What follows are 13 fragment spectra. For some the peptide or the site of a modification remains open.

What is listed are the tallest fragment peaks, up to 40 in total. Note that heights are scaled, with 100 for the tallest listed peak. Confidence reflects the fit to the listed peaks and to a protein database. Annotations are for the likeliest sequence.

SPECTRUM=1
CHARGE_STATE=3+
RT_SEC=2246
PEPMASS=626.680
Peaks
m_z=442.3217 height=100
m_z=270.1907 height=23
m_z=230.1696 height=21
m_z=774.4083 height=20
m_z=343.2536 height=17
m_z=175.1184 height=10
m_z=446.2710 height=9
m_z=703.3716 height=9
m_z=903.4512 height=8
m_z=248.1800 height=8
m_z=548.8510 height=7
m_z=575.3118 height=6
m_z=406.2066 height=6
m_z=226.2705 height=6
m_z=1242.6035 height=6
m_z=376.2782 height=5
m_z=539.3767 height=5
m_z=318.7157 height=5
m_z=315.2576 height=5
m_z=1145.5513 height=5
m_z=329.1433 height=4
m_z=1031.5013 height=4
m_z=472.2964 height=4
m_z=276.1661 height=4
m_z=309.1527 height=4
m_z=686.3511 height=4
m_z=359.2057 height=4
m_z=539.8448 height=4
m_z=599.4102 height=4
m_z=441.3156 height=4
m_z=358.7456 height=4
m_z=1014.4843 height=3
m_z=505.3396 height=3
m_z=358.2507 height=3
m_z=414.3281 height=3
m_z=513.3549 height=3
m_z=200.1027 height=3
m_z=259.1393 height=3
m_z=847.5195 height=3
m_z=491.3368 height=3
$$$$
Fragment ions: [(175.1184, "y1 +R"), (276.1661, "y2 +T"), (446.2710, "y4 +AV"), (575.3118, "y5 +E"), (703.3716, "y6 +Q"), (774.4083, "y7 +A"), (903.4512, "y8 +E"), (1031.5013, "y9 +Q"), (1145.5513, "y10 +N"), (1242.6035, "y11 +P"), (343.2536, "b1 +(tmt)-L"), (442.3217, "b2 +V"), (539.3767, "b3 +P"), (847.5195, "b6 +PPN"), (259.1393, "y2-17"), (686.3511, "y6-17"), (1014.4843, "y9-17"), (315.2576, "a1"), (414.3281, "a2"), (200.1027, "int(AQ)"), (309.1527, "int(PPN)"), (329.1433, "int(QEA)"), (406.2066, "int(PPPN)"), (230.1696, "tag ion")]
Putative peptide: (tmt)-LVPPPNQEAQEAVTR
Certainty: firm, 99%
Molecular formula: C79[13C]4H137N22[15N]O26; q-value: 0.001; From protein: Plectin (PLEC, Q15149); Termini: one end was not made by the enzyme; Stretches of unproven order: A12-V13

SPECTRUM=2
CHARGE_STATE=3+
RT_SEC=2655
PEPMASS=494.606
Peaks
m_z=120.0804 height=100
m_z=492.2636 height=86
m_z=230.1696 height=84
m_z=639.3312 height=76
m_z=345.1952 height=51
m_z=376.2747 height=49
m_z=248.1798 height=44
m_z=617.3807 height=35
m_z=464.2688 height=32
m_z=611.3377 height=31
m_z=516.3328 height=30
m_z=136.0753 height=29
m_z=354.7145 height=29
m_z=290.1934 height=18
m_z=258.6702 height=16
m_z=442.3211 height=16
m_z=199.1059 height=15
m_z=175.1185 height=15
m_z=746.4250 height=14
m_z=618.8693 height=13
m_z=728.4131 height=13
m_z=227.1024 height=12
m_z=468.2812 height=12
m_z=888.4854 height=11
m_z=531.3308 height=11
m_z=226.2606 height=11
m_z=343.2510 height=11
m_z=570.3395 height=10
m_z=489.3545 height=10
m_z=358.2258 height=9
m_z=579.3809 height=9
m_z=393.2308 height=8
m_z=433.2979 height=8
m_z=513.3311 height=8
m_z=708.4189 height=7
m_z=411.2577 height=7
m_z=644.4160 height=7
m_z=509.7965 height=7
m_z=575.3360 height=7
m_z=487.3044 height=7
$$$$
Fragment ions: [(376.2747, "y1 +K(tmt)"), (516.3328, "y3 +GT(-h2o)"), (258.6702, "y3^2"), (617.3807, "y4 +T"), (746.4250, "y5 +E"), (345.1952, "b1 +(tmt)-D"), (492.2636, "b2 +F"), (639.3312, "b3 +F"), (728.4131, "y5-18"), (464.2688, "a2"), (611.3377, "a3"), (199.1059, "int(PE-28)"), (227.1024, "int(PE)"), (120.0804, "imm. F"), (230.1696, "tag ion")]
Putative peptide: (tmt)-DFFPETGT(-h2o)K(tmt)
Certainty: good, 85%
Could also be: something unlisted [speculative, 15%]
Molecular formula: C64[13C]8H106N12[15N]2O19; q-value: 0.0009; From protein: Tyrosine--tRNA ligase, mitochondrial (YARS2, Q9Y2Z4); Stretches of unproven order: G7-T8

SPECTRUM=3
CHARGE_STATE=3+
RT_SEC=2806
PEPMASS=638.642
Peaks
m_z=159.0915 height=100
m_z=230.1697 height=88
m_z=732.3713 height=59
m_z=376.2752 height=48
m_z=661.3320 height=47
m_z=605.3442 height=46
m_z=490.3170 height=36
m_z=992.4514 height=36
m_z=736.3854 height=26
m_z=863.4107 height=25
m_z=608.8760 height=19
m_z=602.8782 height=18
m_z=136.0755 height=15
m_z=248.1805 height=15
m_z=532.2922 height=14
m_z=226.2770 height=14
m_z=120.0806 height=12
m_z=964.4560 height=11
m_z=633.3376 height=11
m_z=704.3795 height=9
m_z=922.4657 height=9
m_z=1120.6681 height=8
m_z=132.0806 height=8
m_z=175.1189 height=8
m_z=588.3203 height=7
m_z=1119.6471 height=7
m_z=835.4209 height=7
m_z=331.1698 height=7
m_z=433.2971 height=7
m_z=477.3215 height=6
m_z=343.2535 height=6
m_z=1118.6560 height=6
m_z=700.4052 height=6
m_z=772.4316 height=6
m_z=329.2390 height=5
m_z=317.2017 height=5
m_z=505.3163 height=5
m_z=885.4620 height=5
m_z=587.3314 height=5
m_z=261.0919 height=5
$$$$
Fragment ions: [(376.2752, "y1 +K(tmt)"), (490.3170, "y2 +N"), (605.3442, "y3 +N(deam)"), (736.3854, "y4 +M"), (922.4657, "y5 +W"), (317.2017, "b1 +(tmt)-S"), (532.2922, "b3 +TN"), (661.3320, "b4 +E"), (732.3713, "b5 +A"), (863.4107, "b6 +M"), (992.4514, "b7 +E"), (587.3314, "y3-18"), (588.3203, "y3-17"), (633.3376, "a4"), (704.3795, "a5"), (835.4209, "a6"), (964.4560, "a7"), (261.0919, "int(ME)"), (159.0915, "imm. W"), (230.1697, "tag ion")]
Putative peptide: (tmt)-STNEAMEWMN(deam)NK(tmt)
Certainty: firm, 98%
Molecular formula: C75[13C]8H130N18[15N]2O27S2; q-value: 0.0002; From protein: Heat shock 70 kDa protein 4 (HSPA4, P34932); Stretches of unproven order: T2-N3

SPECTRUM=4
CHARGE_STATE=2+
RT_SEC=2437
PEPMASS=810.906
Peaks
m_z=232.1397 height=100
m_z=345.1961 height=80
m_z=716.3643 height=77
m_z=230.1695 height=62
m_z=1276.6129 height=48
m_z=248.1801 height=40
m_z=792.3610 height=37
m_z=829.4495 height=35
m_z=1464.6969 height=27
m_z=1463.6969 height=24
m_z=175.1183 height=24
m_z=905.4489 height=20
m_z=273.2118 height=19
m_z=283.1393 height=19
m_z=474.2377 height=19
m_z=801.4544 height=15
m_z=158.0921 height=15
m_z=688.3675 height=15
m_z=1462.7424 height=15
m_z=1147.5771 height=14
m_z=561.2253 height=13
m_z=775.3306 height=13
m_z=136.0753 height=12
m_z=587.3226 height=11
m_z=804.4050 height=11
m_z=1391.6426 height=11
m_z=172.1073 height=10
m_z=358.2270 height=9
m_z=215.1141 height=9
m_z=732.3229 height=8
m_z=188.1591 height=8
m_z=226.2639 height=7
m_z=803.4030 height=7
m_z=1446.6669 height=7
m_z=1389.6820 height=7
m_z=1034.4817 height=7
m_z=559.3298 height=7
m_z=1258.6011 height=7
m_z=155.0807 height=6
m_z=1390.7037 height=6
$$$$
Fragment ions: [(175.1183, "y1 +R"), (232.1397, "y2 +G"), (792.3610, "y7"), (905.4489, "y8 +I"), (1034.4817, "y9 +E"), (1147.5771, "y10 +L"), (1276.6129, "y11 +E"), (345.1961, "b1 +(tmt)-N(deam)"), (474.2377, "b2 +E"), (587.3226, "b3 +L"), (716.3643, "b4 +E"), (829.4495, "b5 +I"), (158.0921, "y1-17"), (215.1141, "y2-17"), (775.3306, "y7-17"), (1258.6011, "y11-18"), (559.3298, "a3"), (688.3675, "a4"), (801.4544, "a5"), (155.0807, "int(PG)"), (283.1393, "int(PGQ)"), (561.2253, "int(PGQYD)"), (136.0753, "imm. Y"), (230.1695, "tag ion")]
Putative peptide: (tmt)-N(deam)ELEIPGQYDGR
Certainty: firm, 99%
Molecular formula: C67[13C]4H110N17[15N]O25; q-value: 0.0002; From protein: DNA-dependent protein kinase catalytic subunit (PRKDC, P78527); Stretches of unproven order: P6-D10

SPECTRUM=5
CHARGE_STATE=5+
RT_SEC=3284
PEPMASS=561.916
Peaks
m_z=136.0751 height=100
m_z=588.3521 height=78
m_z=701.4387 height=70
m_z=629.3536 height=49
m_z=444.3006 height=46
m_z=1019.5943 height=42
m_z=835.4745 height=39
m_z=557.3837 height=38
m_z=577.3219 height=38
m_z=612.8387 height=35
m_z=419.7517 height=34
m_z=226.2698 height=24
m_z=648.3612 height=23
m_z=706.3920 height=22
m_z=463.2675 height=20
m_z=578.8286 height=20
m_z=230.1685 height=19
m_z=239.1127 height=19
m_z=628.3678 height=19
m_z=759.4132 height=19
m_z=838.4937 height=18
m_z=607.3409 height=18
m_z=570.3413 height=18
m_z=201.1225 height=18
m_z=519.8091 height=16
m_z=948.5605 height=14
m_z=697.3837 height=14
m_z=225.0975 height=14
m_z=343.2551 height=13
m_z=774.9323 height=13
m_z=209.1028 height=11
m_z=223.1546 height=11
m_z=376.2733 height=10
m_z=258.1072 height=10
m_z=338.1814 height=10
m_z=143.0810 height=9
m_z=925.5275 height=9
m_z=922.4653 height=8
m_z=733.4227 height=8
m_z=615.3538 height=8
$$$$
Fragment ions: [(376.2733, "y1 +K(tmt)"), (588.3521, "y3 +ET(-h2o)"), (701.4387, "y4 +I"), (838.4937, "y5 +H"), (419.7517, "y5^2"), (925.5275, "y6 +S"), (463.2675, "y6^2"), (519.8091, "y7^2 +L"), (577.3219, "y8^2 +D"), (612.8387, "y9^2 +A"), (648.3612, "y10^2 +A"), (774.9323, "y13^2 +PGV"), (343.2551, "b1 +(tmt)-L"), (444.3006, "b2 +T"), (557.3837, "b3 +L"), (835.4745, "b5 +YD"), (948.5605, "b6 +I"), (1019.5943, "b7 +A"), (578.8286, "b8^2 +H"), (629.3536, "b9^2 +T"), (706.3920, "b11^2 +PG"), (570.3413, "y3-18"), (697.3837, "b11-18^2"), (143.0810, "int(AA)"), (201.1225, "int(LS)"), (209.1028, "int(AH)"), (225.0975, "int(SH)"), (239.1127, "int(HT)"), (258.1072, "int(AAD)"), (338.1814, "int(LSH)"), (136.0751, "imm. Y"), (230.1685, "tag ion")]
Putative peptide: (tmt)-LTLYDIAHTPGVAADLSHIET(-h2o)K(tmt)
Certainty: fair, 70%
Could also be: (tmt)-LTLYDIAHTPGVAADLSHIE(-h2o)TK(tmt) [speculative, 20%]
From protein: Malate dehydrogenase, mitochondrial (MDH2, P40926)

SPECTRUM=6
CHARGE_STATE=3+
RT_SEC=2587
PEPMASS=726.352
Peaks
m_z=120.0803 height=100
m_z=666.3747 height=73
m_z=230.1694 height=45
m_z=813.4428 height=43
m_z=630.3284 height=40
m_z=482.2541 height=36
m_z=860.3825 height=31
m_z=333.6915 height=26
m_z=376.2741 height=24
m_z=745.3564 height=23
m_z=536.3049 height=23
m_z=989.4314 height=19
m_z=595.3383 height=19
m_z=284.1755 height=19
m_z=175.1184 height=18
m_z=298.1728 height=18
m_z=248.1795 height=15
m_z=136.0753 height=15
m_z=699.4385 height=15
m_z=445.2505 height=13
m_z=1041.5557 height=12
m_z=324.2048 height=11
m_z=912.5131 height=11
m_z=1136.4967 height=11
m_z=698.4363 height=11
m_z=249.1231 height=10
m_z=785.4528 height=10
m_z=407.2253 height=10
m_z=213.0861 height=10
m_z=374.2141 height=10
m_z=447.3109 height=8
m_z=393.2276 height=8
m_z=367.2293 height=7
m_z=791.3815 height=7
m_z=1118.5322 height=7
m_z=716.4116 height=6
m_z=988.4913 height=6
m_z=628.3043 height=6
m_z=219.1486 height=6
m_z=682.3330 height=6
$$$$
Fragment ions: [(175.1184, "y1 +R"), (374.2141, "y4 +GAA"), (445.2505, "y5 +A"), (630.3284, "y7 +GQ"), (745.3564, "y8 +D"), (860.3825, "y9 +N(deam)"), (989.4314, "y10 +E"), (1136.4967, "y11 +F"), (367.2293, "b1 +(tmt)-H"), (482.2541, "b2 +D"), (595.3383, "b3 +I"), (298.1728, "b3^2"), (666.3747, "b4 +A"), (333.6915, "b4^2"), (813.4428, "b5 +F"), (407.2253, "b5^2"), (912.5131, "b6 +V"), (1041.5557, "b7 +E"), (785.4528, "a5"), (120.0803, "imm. F"), (230.1694, "tag ion")]
Putative peptide: (tmt)-HDIAFVEFEN(deam)DGQAGAAR
Certainty: firm, 99%
Molecular formula: C92[13C]4H142N25[15N]O32; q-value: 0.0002; From protein: U2 small nuclear ribonucleoprotein B'' (SNRPB2, P08579); Stretches of unproven order: G12-Q13, G15-A17

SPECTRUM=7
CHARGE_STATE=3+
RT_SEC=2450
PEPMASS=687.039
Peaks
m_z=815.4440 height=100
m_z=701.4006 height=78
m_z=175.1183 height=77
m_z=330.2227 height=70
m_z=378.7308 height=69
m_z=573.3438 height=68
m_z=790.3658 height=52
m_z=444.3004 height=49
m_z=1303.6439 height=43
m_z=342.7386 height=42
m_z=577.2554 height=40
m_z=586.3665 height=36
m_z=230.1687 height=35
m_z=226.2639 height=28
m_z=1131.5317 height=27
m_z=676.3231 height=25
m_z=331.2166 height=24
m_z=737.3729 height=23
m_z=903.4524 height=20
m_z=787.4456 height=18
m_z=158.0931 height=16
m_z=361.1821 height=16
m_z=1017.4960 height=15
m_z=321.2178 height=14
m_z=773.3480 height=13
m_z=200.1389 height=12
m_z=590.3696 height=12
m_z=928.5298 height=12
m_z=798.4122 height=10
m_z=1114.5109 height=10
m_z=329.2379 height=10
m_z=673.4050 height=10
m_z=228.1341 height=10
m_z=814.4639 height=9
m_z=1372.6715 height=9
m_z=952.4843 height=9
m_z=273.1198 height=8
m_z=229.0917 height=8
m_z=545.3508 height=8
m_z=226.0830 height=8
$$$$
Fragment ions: [(175.1183, "y1 +R"), (586.3665, "y5"), (701.4006, "y6 +D"), (1303.6439, "y12"), (329.2379, "b1 +(tmt)-V"), (321.2178, "b4^2 +VGR"), (378.7308, "b5^2 +N(deam)"), (737.3729, "b12^2"), (158.0931, "y1-17"), (230.1687, "tag ion")]
Putative peptide: (tmt)-VVGRN(deam)GESSELDLQGIR
Certainty: good, 85%
Could also be: something unlisted [speculative, 15%]
Molecular formula: C83[13C]4H148N25[15N]O31; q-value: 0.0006; From protein: Protein canopy homolog 2 (CNPY2, Q9Y2B0); Stretches of unproven order: V2-R4, G6-L11, L13-I16

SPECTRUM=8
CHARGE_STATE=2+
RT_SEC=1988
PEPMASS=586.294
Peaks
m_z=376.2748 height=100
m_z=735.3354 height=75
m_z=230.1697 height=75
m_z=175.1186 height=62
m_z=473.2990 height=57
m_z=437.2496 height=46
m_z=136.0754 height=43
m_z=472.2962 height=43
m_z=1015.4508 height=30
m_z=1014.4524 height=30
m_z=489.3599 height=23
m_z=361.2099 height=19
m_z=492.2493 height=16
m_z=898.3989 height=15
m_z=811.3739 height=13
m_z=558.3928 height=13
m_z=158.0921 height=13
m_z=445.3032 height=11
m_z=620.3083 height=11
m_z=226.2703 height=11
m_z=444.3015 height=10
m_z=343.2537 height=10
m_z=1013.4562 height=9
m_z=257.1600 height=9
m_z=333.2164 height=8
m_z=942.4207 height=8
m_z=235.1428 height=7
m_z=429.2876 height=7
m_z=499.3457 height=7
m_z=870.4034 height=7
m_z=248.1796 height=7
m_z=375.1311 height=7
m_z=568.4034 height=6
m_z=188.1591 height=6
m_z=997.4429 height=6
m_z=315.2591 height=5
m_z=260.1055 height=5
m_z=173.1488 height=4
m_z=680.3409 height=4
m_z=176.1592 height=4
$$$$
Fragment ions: [(175.1186, "y1 +R"), (437.2496, "y3 +YV"), (680.3409, "y5 +QD"), (811.3739, "y6 +M"), (361.2099, "b1 +(tmt)-M"), (492.2493, "b2 +M"), (620.3083, "b3 +Q"), (735.3354, "b4 +D"), (898.3989, "b5 +Y"), (158.0921, "y1-17"), (257.1600, "y2-17"), (333.2164, "a1"), (870.4034, "a5"), (375.1311, "int(MQD)"), (136.0754, "imm. Y"), (230.1697, "tag ion")]
Putative peptide: (tmt)-MMQDYVR
Certainty: firm, 99%
Molecular formula: C47[13C]4H83N12[15N]O14S2; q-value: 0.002; From protein: Histone-arginine methyltransferase CARM1 (CARM1, Q86X55); Termini: one end was not made by the enzyme; Stretches of unproven order: none

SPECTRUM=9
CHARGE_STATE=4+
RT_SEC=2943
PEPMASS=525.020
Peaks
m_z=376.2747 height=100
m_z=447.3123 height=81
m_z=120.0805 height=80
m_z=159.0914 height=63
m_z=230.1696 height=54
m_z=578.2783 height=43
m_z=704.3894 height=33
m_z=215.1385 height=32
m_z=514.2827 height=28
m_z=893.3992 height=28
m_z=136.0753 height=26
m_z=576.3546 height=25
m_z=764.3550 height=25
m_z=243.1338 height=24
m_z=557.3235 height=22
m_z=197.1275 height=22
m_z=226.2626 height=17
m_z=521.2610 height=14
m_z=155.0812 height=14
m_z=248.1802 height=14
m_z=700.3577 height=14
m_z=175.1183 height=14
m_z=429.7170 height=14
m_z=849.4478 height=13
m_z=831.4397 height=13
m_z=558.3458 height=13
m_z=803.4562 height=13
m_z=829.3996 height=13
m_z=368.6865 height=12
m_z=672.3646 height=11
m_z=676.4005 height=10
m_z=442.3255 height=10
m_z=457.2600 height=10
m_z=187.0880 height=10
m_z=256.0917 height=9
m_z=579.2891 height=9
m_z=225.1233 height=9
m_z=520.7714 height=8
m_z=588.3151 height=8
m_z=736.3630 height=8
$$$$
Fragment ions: [(376.2747, "y1 +K(tmt)"), (447.3123, "y2 +A"), (576.3546, "y3 +E"), (849.4478, "y6 +N(deam)GT"), (521.2610, "b3 +(tmt)-M(ox)SG"), (578.2783, "b4 +G"), (764.3550, "b5 +W"), (893.3992, "b6 +E"), (558.3458, "y3-18"), (831.4397, "y6-18"), (457.2600, "b3-64"), (514.2827, "b4-64"), (700.3577, "b5-64"), (829.3996, "b6-64"), (736.3630, "a5"), (215.1385, "int(EL-28)"), (225.1233, "int(EL-18)"), (243.1338, "int(EL)"), (159.0914, "imm. W"), (230.1696, "tag ion")]
Putative peptide: (tmt)-M(ox)SGGWELELN(deam)GTEAK(tmt)
Certainty: good, 90%
Molecular formula: C85[13C]8H147N19[15N]2O31S; From protein: Complement component 1 Q subcomponent-binding protein, mitochondrial (C1QBP, Q07021); Stretches of unproven order: M1-G3, L7-L9, N10-T12

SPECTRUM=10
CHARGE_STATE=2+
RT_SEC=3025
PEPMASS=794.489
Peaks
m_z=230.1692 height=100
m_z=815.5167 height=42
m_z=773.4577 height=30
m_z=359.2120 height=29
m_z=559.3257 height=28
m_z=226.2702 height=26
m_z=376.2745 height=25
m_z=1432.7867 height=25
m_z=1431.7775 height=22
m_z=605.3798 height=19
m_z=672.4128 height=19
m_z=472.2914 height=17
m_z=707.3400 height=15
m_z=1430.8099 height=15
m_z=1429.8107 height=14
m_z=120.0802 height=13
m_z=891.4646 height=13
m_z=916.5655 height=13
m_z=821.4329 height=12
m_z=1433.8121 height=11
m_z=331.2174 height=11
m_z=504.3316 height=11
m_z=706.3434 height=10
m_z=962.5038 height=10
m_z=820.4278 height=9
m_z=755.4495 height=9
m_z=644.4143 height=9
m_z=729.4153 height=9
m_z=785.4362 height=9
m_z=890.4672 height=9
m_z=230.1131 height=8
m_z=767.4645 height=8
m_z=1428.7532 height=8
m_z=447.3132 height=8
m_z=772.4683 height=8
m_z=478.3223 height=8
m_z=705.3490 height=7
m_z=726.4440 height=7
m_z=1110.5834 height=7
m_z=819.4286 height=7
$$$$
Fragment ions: [(376.2745, "y1 +K(tmt)"), (447.3132, "y2 +A"), (504.3316, "y3 +G"), (605.3798, "y4 +T"), (815.5167, "y6 +PI"), (916.5655, "y7 +T"), (359.2120, "b1 +(tmt)-E"), (472.2914, "b2 +L"), (559.3257, "b3 +S"), (672.4128, "b4 +L"), (773.4577, "b5 +T"), (755.4495, "b5-18"), (331.2174, "a1"), (644.4143, "a4"), (230.1131, "int(TGA)"), (230.1692, "tag ion")]
Putative peptide: (tmt)-ELSLTPITGAK(tmt)
Certainty: firm, 99%
Molecular formula: C66[13C]8H128N14[15N]2O21; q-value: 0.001; From protein: Protein Wiz (WIZ, O95785); Stretches of unproven order: P6-I7

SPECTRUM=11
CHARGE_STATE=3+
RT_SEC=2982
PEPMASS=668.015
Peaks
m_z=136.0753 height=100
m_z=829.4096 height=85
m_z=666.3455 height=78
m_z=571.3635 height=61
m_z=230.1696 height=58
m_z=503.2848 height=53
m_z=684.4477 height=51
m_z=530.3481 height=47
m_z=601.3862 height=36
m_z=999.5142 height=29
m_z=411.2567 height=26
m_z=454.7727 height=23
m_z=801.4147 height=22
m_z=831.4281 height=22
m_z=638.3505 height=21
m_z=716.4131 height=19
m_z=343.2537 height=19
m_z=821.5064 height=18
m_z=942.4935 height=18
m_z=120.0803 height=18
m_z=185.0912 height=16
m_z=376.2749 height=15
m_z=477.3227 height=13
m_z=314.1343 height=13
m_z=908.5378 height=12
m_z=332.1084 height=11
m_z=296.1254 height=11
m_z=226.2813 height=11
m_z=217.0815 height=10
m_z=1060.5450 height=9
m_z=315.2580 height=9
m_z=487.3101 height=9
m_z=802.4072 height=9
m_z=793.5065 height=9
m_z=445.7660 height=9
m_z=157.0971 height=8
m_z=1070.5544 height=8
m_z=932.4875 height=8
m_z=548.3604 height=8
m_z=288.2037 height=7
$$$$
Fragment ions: none made
Putative peptide: not identified

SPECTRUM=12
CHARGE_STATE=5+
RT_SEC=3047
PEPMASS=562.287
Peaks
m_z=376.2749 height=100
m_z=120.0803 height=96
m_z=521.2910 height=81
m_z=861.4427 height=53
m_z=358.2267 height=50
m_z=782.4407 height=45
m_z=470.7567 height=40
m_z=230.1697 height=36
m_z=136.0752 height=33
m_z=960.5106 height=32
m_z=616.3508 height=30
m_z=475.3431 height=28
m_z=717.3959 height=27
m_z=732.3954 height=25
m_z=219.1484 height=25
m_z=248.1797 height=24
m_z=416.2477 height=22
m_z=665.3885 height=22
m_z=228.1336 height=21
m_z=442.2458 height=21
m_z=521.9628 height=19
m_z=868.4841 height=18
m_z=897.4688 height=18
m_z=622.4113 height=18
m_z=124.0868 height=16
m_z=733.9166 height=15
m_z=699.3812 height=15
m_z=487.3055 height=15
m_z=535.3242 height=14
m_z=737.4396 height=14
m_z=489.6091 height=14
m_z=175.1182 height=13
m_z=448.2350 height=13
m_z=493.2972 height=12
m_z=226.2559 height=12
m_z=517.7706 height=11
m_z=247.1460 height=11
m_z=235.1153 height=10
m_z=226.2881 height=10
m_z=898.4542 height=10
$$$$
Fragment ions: [(376.2749, "y1 +K(tmt)"), (475.3431, "y2 +V"), (622.4113, "y3 +F"), (737.4396, "y4 +D"), (897.4688, "y5 +C(cam)"), (517.7706, "y6^2 +H"), (358.2267, "b1 +(tmt)-Q"), (521.2910, "b2 +Y"), (861.4427, "b5 +PWG"), (960.5106, "b6 +V"), (493.2972, "a2"), (219.1484, "int(FV-28)"), (228.1336, "int(VQ)"), (247.1460, "int(FV)"), (442.2458, "int(WGVV)"), (120.0803, "imm. F"), (136.0752, "imm. Y"), (230.1697, "tag ion")]
Putative peptide: (tmt)-QYPWGVVQVENENHC(cam)DFVK(tmt) at M+1
Certainty: firm, 98%
Molecular formula: C121[13C]8H190N30[15N]2O36S; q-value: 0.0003; Stretches of unproven order: P3-G5, V7-N13

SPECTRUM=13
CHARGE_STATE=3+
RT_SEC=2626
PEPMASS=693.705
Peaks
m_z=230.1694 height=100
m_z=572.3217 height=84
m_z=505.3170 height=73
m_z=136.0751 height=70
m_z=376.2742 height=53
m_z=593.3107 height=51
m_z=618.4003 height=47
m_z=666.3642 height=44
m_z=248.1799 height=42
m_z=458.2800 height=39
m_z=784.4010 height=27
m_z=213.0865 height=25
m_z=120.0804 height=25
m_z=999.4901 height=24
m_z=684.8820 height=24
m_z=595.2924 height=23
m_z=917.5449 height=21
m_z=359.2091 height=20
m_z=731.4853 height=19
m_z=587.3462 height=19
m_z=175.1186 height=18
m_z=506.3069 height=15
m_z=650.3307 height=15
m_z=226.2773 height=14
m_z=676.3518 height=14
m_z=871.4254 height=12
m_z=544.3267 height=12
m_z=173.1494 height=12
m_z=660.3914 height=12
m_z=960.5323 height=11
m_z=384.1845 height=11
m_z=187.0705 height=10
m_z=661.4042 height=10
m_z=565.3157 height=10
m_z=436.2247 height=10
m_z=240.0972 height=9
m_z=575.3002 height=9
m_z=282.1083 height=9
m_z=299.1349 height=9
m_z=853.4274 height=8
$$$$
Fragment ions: [(376.2742, "y1 +K(tmt)"), (505.3170, "y2 +E"), (618.4003, "y3 +I"), (731.4853, "y4 +L"), (917.5449, "y6 +GE"), (458.2800, "b1 +(tmt)-K(succ)"), (572.3217, "b2 +N"), (784.4010, "b4 +PD"), (871.4254, "b5 +S"), (436.2247, "b5^2"), (999.4901, "b6 +Q"), (853.4274, "b5-18"), (544.3267, "a2"), (187.0705, "int(GE)"), (213.0865, "int(PD)"), (136.0751, "imm. Y"), (230.1694, "tag ion")]
Putative peptide: (tmt)-K(succ)NPDSQYGELIEK(tmt)
Certainty: good, 90%
Molecular formula: C86[13C]8H149N19[15N]2O31; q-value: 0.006; From protein: UMP-CMP kinase (CMPK1, P30085); Stretches of unproven order: P3-D4, G8-E9

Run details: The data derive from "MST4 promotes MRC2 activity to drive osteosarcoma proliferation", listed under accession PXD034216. Source species: Homo sapiens. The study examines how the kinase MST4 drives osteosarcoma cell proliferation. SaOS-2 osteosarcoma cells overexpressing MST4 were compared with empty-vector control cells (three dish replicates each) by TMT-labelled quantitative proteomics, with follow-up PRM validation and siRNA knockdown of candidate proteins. Sample details: strain: SaOS-2; material: osteosarcoma cells; tmt mix: MST4 overexpression and empty vector control, three replicates each. Peptides were produced with trypsin as the protease. MS instrument: Orbitrap Fusion | fragmentation: HCD.